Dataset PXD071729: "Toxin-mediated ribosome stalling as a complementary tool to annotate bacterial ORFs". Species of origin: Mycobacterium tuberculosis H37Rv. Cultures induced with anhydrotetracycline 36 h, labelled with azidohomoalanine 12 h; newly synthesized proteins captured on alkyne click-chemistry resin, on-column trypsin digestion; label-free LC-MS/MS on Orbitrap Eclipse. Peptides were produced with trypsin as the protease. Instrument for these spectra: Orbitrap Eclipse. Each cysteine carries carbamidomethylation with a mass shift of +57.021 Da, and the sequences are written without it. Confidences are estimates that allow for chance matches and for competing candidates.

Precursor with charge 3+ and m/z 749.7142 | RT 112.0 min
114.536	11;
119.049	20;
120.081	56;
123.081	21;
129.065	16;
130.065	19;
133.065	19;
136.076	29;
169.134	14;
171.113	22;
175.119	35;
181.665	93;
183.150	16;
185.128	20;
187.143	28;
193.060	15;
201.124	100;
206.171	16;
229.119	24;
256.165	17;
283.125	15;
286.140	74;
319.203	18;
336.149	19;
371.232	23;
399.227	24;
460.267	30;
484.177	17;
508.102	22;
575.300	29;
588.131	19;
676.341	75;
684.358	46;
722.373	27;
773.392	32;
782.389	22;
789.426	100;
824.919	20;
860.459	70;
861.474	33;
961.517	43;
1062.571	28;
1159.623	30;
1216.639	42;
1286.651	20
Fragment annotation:
136.076 imm Y
171.113 int(IG)
175.119 y1
185.128 int(AL)
201.124 a2
229.119 b2
286.140 b3
371.232 a4
399.227 b4
460.267 y3
575.300 y4
676.341 y5
684.358 b7
773.392 y14-H2O++
782.389 y14++
789.426 y6
860.459 y7
961.517 y8
1062.571 y9
1159.623 y10
1216.639 y11
1286.651 b13
Ranked matches:
- DIGLGDLPYSGPTTALTDVWR (99%)
Mods: none | Chemical formula: C101H155N25O33 | Calculated mass: 2246.1219 Da | Backbone bonds with an ion: 14 of 20 | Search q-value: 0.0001 | Taxon: Mycobacterium tuberculosis | Neutral mass: 2246.121 Da